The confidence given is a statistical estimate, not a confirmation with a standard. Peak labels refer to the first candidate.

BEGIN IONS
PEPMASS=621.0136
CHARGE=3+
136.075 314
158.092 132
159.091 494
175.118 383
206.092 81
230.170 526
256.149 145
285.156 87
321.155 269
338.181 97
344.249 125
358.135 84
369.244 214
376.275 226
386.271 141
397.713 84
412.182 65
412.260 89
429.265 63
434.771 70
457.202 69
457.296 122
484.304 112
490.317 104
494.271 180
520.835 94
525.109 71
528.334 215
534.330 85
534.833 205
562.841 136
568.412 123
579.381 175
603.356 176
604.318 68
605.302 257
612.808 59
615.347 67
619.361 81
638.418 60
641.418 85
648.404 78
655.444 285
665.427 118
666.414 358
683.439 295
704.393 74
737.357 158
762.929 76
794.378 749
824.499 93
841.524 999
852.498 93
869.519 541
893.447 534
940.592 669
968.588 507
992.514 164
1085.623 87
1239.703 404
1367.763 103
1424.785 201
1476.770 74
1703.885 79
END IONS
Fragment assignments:
| m/z | ion |
|---|---|
| 136.075 | immonium Y |
| 158.092 | y1-NH3 |
| 159.091 | immonium W |
| 175.118 | y1 |
| 230.170 | tag ion |
| 285.156 | int(QGV) |
| 321.155 | y2-NH3 |
| 338.181 | y2 |
| 358.135 | int(GDQG) |
| 386.271 | b1 |
| 494.271 | y4 |
| 534.330 | b7^2 |
| 562.841 | b8^2 |
| 568.412 | a3 |
| 579.381 | b3-NH3 |
| 605.302 | y5-NH3 |
| 655.444 | a4 |
| 665.427 | b4-H2O |
| 666.414 | b4-NH3 |
| 683.439 | b4 |
| 737.357 | y6 |
| 794.378 | y7 |
| 841.524 | a5 |
| 852.498 | b5-NH3 |
| 869.519 | b5 |
| 893.447 | y8 |
| 940.592 | a6 |
| 968.588 | b6 |
| 992.514 | y9 |
| 1239.703 | b9 |
| 1367.763 | b10 |
| 1424.785 | b11 |
Best match: [+229.1629]-RPLSWVVGDQGVYR
Match probability: 0.99
Theoretical neutral mass: 1860.0209 Da
Bonds covered: 11 of 13
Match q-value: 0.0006
Residues the ladder does not order: P2-S4

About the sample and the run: The digesting enzyme was trypsin. The instrument in this experiment was Orbitrap Fusion Lumos.